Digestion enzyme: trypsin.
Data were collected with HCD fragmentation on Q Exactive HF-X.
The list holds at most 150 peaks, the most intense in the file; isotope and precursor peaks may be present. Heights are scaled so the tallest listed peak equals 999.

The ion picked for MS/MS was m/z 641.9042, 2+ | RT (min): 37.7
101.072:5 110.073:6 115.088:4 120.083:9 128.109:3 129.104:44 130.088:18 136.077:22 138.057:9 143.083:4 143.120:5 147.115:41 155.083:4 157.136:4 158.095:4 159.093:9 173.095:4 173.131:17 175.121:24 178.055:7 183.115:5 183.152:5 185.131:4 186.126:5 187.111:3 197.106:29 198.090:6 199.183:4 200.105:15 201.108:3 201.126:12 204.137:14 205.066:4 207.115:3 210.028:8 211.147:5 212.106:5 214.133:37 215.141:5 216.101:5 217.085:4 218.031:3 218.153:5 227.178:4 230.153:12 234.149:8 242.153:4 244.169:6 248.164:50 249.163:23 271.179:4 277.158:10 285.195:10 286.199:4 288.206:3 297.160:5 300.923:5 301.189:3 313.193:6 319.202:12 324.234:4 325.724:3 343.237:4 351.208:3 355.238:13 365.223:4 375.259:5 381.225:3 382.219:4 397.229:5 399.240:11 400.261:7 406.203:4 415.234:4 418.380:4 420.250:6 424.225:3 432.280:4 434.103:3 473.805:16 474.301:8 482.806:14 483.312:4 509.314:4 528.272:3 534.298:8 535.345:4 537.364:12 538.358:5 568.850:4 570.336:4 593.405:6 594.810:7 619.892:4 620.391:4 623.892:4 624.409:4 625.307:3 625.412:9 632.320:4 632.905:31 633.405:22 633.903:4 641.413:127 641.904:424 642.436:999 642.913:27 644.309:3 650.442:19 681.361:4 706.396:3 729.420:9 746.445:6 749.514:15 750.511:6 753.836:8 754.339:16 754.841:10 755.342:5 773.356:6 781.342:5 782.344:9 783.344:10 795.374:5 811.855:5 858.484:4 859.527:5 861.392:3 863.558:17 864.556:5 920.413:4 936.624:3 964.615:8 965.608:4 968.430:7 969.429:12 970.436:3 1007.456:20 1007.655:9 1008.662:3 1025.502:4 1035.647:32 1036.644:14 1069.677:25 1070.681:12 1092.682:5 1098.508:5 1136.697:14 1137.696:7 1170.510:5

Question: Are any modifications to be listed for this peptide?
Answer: None.

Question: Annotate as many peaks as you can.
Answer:
y1 147.115
y2 248.164
y3 319.202
y4 420.250
y5 534.298
y7 746.445
y8 859.527
y10 1069.677
y10++ 535.345
b2 214.133
b5 537.364
b6 650.442
b6++ 325.724
b7 749.514
b7++ 375.259
b8 863.558
b8++ 432.280
b9 964.615
b9++ 482.806
b10 1035.647
b11 1136.697
b11++ 568.850
y1-H2O 129.104
y1-NH3 130.088
y2-H2O 230.153
y3-H2O 301.189
y7-NH3 729.420
b2-NH3 197.106
b9-H2O++ 473.805
b10-H2O++ 509.314
a10 1007.655
precursor-H2O++ 632.905
precursor++ 641.904
internal PII 324.234
b9++ 13C 483.312
precursor-H2O++ 13C 633.405
precursor-H2O++ 13C2 633.903
b7 13C 750.511
b8 13C 864.556
a10 13C 1008.662
b10 13C 1036.644
y10 13C 1070.681
b11 13C 1137.696

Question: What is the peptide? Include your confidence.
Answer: GRPIIIVNTATK [secure]